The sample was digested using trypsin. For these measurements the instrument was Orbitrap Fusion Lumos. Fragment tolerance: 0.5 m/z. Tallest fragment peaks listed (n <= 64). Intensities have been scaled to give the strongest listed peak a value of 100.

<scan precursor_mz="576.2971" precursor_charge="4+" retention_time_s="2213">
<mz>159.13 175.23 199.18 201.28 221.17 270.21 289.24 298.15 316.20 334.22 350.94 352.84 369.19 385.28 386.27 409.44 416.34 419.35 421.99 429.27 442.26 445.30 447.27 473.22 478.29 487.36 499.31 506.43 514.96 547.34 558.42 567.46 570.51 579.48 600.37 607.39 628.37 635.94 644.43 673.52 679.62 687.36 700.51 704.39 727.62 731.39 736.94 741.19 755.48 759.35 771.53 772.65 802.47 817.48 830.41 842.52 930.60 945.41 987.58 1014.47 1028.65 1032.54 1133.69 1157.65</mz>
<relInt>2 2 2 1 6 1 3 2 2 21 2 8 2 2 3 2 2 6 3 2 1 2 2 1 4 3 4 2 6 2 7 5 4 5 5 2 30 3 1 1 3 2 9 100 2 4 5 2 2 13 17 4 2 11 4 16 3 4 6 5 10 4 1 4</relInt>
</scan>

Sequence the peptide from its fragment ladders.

The precursor ion at m/z 576.2971 carries charge 4+, so its neutral mass is 2301.159 Da.

y-ion ladder, read starting at the C-terminus, from H2O plus a proton (19.018):
y ion 487.36: +468.34 = residues left unassigned
y ion 558.42: +71.06 = A
y ion 700.51: +142.09 = perhaps A + A
y ion 771.53: +71.02 = A
y ion 842.52: +70.99 = A
y ion 1028.65: +186.13 = W
y ion 1157.65: +129.00 = E
Remaining mass between the last y ion and MH+: 1144.52 = residues left unassigned

b ions in order from the N-terminus, measured from a proton (1.007):
b2 270.21: +269.20 = a mass that would fit L/I + R
b3 385.28: +115.07 = D
b4 442.26: +56.98 = G
b5 499.31: +57.05 = G
b6 628.37: +129.06 = E
b7 759.35: +130.98 = M
b8 830.41: +71.06 = A
b9 945.41: +115.00 = D
b10 1032.54: +87.13 = S

Joining the ladders at b 1032.54 and y 1157.65: 112.98 = L/I

Partial sequence: [269.20 Da]DGGEMADSLEWAA[142.09 Da]A[468.34 Da]. Any L could be I.

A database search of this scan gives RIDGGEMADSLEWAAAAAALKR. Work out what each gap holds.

269.20 Da is RI, whose residues add up to 269.185.
142.09 Da is AA, whose residues add up to 142.074.
468.34 Da is ALKR, whose residues add up to 468.317.
Peptide mass: 2301.154 Da (calculated).

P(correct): 0.99
Assignments:
y4 487.36
y5 558.42
y7 700.51
y8 771.53
y8^2 386.27
y9 842.52
y9^2 421.99
y10 1028.65
y11 1157.65
y11^2 579.48
y12^2 635.94
y13^2 679.62
y14^2 736.94
b2 270.21
b3 385.28
b4 442.26
b5 499.31
b6 628.37
b7 759.35
b8 830.41
b9 945.41
b10 1032.54
y11-H2O^2 570.51
b10-H2O 1014.47
a6 600.37
b21-H2O^3 or b21-NH3^3 704.39
immonium W 159.13